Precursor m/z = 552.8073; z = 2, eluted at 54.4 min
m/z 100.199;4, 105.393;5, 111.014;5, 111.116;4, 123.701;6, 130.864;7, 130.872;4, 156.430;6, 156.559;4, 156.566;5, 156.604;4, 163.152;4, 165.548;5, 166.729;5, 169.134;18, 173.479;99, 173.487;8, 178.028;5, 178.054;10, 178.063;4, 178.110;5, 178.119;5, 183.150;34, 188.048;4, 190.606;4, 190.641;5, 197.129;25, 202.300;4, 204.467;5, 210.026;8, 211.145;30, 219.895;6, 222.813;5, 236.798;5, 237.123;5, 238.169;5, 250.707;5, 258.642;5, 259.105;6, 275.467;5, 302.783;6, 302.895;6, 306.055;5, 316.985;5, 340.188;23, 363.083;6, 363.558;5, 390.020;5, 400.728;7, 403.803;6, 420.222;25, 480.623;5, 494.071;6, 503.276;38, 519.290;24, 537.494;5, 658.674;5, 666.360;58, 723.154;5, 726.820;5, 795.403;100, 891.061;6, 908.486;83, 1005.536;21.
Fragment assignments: 420.222 [y_4+], 519.290 [y_5+], 666.360 [y_6+], 795.403 [y_7+], 908.486 [y_8+], 1005.536 [y_9+], 503.276 [y_9++], 197.129 [b_2+], 169.134 [a_2+], 183.150 [int. PL-CO], 211.145 [int. PL], 340.188 [int. PLE]
Shortlist:
1) VPLEFVGTSR (almost certain, 99%)
Modifications: none
Molecular formula: C50H81N13O15
Theoretical neutral mass: 1103.5975 Da
Error: +2.3 ppm
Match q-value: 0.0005
Source protein: Large ribosomal subunit protein bL25 (rplY, Q72BR0)
Protein's organism: Nitratidesulfovibrio vulgaris
Neutral mass: 1103.600 Da

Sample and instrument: Origin (species): Nitratidesulfovibrio vulgaris str. Hildenborough. Cell pellets freeze-thaw lysed, deoxycholate, DTT/IAA, in-solution trypsin digestion, BSA spike, C18 ziptip desalting; nanoLC C18 120-min gradient, Orbitrap Fusion positive mode, CID MS2 in ion trap, label-free. Recorded for this sample: strain: Hildenborough DSM 644; material: whole cell pellet; treatment: no sulfamethoxazole; dose: 0 µM; medium: hydrogen, acetate, sulfate; time: day 31, late stationary phase; extract: tryptic digest of crude extract. The protein sample was treated with trypsin for digestion. Run on Orbitrap Fusion, fragmented with HCD.